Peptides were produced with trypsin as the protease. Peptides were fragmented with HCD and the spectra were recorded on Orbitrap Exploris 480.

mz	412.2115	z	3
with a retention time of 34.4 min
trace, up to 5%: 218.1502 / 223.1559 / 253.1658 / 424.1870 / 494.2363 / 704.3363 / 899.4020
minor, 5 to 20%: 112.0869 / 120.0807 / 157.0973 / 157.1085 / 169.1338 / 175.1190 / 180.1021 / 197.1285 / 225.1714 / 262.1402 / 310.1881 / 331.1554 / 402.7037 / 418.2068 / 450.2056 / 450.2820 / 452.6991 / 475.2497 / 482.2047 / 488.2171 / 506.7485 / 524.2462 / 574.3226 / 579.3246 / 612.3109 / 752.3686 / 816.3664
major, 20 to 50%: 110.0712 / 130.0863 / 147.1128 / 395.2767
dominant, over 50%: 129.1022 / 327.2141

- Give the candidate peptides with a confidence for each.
  - HESGIHADGALK | 99%

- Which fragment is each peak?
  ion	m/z
y1-H2O	129.1022
immonium H	110.0712
y1	147.1128
y1-NH3	130.0863
b9++	452.6991
y6	574.3226
b5	524.2462
b6++	331.1554
b10++	488.2171
b8++	424.1870